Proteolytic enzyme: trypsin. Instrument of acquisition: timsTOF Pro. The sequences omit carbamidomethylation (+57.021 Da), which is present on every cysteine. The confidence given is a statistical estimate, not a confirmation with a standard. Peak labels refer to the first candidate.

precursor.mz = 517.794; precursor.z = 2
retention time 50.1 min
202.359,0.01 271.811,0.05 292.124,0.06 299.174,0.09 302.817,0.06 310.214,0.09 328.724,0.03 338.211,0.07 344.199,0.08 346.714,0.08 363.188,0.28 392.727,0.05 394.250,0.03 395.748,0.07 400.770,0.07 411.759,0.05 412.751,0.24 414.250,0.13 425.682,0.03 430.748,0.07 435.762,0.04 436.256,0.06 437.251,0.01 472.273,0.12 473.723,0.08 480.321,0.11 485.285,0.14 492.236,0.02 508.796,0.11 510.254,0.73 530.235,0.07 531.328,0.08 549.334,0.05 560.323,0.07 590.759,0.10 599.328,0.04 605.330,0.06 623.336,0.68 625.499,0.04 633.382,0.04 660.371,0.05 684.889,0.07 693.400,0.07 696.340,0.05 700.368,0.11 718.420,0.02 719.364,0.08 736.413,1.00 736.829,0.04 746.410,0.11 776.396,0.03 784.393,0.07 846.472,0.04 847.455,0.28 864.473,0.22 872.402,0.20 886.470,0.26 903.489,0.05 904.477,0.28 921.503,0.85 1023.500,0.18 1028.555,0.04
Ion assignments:
299.174,b3
363.188,y3
394.250,b4-H2O
492.236,y4-H2O
508.796,precursor-H2O^2+
510.254,y4
605.330,y5-H2O
623.336,y5
718.420,y6-H2O
736.413,y6
846.472,y7-H2O
847.455,y7-NH3
864.473,y7
903.489,y8-H2O
904.477,y8-NH3
921.503,y8
Putative IDs:
* LGQLIFTDK, probability 0.99
Modifications: none; Molecular formula: C48H79N11O14; Share of listed intensity explained: 57%; Bond coverage: 6 of 8; Neutral mass: 1033.573 Da; Residues the ladder does not order: T7-K9